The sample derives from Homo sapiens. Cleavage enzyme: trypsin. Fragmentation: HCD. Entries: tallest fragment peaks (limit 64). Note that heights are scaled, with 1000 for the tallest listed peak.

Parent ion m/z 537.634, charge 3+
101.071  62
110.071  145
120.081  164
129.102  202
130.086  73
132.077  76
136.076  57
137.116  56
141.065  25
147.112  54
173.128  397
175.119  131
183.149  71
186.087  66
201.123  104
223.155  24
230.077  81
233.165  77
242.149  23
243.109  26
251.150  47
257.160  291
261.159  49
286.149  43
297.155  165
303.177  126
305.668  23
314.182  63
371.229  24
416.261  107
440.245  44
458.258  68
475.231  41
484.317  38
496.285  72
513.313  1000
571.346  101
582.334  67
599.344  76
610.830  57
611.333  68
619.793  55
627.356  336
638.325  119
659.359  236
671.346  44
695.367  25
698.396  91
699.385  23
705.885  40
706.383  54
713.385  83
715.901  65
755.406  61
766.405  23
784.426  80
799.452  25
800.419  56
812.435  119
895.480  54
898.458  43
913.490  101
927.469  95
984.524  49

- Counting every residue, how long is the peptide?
  A total of 15 residues.

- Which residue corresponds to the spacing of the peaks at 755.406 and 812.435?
  Taking the difference yields 57.029, in agreement with glycine (G), residue mass 57.021.

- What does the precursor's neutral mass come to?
  Using (m/z − 1.00728) × 3, the mass is 1609.880 Da.

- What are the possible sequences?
  TVKELLDGGANPLQR (confidence 0.99)

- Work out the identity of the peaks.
  175.119,y1
303.177,y2
416.261,y3
513.313,y4
257.160,y4^2
627.356,y5
314.182,y5^2
698.396,y6
755.406,y7
812.435,y8
927.469,y9
705.885,y13^2
201.123,b2
458.258,b4
571.346,b5
799.452,b7
913.490,b9
984.524,b10
286.149,y2-NH3
496.285,y4-NH3
305.668,y5-NH3^2
440.245,b4-H2O
895.480,b9-H2O
173.128,a2
186.087,AN internal
230.077,DGG internal
242.149,LQ internal
243.109,GAN internal
371.229,KEL internal
101.071,Q immonium
706.383,y13^2 13C

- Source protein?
  Mitochondrial disaggregase (CLPB, Q9H078), residues 281 to 295.